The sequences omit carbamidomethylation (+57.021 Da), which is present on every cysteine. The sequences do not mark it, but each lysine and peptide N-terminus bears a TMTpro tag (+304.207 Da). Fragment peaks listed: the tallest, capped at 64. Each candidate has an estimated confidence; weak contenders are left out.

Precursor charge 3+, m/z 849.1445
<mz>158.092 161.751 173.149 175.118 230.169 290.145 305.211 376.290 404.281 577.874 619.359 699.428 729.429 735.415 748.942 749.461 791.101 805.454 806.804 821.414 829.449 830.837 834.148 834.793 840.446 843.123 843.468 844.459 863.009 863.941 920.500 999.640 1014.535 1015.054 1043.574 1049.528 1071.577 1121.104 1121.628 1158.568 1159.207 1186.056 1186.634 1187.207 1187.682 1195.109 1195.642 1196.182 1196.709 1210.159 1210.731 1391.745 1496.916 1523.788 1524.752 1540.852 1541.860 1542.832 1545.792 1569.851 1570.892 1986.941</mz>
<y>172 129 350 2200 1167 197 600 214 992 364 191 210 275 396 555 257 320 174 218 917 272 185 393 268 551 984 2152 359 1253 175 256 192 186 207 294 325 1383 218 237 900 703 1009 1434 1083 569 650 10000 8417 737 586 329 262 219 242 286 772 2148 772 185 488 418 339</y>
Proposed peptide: VGGTSDVEVNEKKDR
P(correct): 99%
Mods: only the fixed ones
Elemental formula: C90[13C]21H188N24[15N]6O36
Calculated monoisotopic mass: 2544.4329 Da
Share of listed intensity explained: 23%
Backbone bonds with an ion: 9 of 14
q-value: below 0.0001
Residues the ladder does not order: G2-T4, S5-D6, N10-E11
Marked peaks:
175.118,y1
290.145,y2
577.874,y4^2+
699.428,y6^2+
1496.916,y7
748.942,y7^2+
863.009,y9^2+
1071.577,y14^2+
404.281,b1
619.359,b4
821.414,b6
920.500,b7
1049.528,b8
158.092,y1-NH3
376.290,a1
843.468,p-NH3^3+
305.211,whole tag

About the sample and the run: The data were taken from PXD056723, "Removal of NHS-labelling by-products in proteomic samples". The study's record names Homo sapiens and Bos taurus. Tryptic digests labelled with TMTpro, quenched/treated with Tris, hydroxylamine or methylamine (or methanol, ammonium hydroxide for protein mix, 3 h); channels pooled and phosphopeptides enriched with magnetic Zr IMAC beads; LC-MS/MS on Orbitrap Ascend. Experimental condition: strain: Expi293; material: cell line tryptic peptides; treatment: Tris quench. Digestion: trypsin. Fragmentation: HCD; instrument: Orbitrap Ascend.